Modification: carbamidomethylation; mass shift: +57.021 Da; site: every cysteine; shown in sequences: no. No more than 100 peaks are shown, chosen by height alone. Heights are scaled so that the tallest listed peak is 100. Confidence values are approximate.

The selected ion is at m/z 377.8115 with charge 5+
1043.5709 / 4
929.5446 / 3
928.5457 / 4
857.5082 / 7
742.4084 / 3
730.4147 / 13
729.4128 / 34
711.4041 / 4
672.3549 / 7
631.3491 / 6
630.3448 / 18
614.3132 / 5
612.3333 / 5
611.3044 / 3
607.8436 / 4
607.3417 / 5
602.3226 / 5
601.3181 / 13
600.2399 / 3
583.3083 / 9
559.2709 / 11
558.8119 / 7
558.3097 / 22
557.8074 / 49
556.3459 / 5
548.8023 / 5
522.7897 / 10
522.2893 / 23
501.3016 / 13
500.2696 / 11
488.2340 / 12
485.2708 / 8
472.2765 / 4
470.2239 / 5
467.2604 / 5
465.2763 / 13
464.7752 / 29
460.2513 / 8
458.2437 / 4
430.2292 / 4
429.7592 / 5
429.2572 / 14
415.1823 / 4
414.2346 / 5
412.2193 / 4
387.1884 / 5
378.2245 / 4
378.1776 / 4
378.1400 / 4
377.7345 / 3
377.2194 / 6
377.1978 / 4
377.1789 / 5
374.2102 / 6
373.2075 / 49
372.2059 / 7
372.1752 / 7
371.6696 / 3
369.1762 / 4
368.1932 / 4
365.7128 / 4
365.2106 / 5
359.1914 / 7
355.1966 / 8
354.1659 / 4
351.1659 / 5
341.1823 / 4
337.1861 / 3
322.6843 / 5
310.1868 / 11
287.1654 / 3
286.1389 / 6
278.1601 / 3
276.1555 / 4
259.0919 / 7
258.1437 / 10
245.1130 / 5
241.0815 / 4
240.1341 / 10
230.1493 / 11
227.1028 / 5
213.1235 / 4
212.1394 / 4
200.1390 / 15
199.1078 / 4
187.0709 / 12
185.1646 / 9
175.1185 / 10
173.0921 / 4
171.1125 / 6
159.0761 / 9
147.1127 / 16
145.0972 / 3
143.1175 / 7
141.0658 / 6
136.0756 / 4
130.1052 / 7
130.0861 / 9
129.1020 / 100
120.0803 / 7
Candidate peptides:
  ATKEELVADAKVEKPEK, probability 99%
Modified residues: none
Molecular formula: C82H141N21O29
Precursor error: +0.4 ppm
Matched intensity: 78%
Backbone bonds with an ion: 14 of 16
Residues the ladder does not order: A1-T2, K3-E4
Peak annotations:
y1	147.1127
y2	276.1555
y3	373.2075
y4	501.3016
y5	630.3448
y6	729.4128
y6^2	365.2106
y7	857.5082
y7^2	429.2572
y8	928.5457
y8^2	464.7752
y8^3	310.1868
y9	1043.5709
y9^2	522.2893
y10^2	557.8074
y10^3	372.2059
y11^2	607.3417
b2	173.0921
b4	430.2292
b5	559.2709
b6	672.3549
y1-18	129.1020
y1-17	130.0861
y2-18	258.1437
y3-18	355.1966
y5-18	612.3333
y6-18	711.4041
y10-18^2	548.8023
b4-18	412.2193
a2	145.0972
VA-28 internal	143.1175
AD-28 internal	159.0761
VA internal	171.1125
AD internal	187.0709
PE-28 internal	199.1078
AK internal	200.1390
TK-18 internal	212.1394
PE internal	227.1028
TK internal	230.1493
EE-18 internal	241.0815
EE internal	259.0919
VAD internal	286.1389
TKE-18 internal	341.1823
EEL-18 internal	354.1659
TKE internal	359.1914
KEE-18 internal	369.1762
EEL internal	372.1752
KEE internal	387.1884
DAKV internal	414.2346
TKEE internal	488.2340
KEEL internal	500.2696
y1-18 isotope	130.1052
y6^2 isotope	365.7128
y3 isotope	374.2102
y7^2 isotope	429.7592
y8^2 isotope	465.2763
y9^2 isotope	522.7897
y10^2 isotope	558.3097
y10^2 2nd isotope	558.8119
y11^2 isotope	607.8436
y5 isotope	631.3491
y6 isotope	730.4147
y8 isotope	929.5446

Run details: The sample was sourced from Homo sapiens. Experimental condition: clinical group: histologically normal; time: adult; material: frontal cortex; extract: basic reversed-phase peptide fractionation; method: basic reversed-phase fractionation, LTQ Orbitrap Elite; fraction: 06. MS/MS fragmentation: HCD.